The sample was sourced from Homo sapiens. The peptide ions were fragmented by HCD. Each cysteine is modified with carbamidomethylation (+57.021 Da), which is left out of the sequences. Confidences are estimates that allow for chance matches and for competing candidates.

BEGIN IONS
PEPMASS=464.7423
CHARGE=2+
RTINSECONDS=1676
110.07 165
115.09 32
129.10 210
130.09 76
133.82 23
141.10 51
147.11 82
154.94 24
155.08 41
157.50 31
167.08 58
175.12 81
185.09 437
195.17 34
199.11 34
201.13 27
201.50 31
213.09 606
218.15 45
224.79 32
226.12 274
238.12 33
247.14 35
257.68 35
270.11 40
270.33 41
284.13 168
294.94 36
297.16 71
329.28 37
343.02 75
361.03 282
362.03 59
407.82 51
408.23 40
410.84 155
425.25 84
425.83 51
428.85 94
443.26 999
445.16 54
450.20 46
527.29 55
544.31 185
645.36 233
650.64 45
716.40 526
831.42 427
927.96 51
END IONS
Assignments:
147.11 → y1
218.15 → y2
443.26 → y4
544.31 → y5
645.36 → y6
716.40 → y7
831.42 → y8
213.09 → b2
284.13 → b3
129.10 → y1-H2O
130.09 → y1-NH3
201.13 → y2-NH3
425.25 → y4-H2O
185.09 → a2
199.11 → int(TP)
226.12 → int(PQ)
297.16 → int(PQA)
Proposed sequence: PDATTPQAK, confident
Modifications: none
Molecular formula: C39H65N11O15
Theoretical neutral mass: 927.4662 Da
Mass error: +4.2 ppm
Intensity explained: 70%
Source protein: Tyrosine 3-monooxygenase (TH, P07101)
Order not shown by the fragments: P6-Q7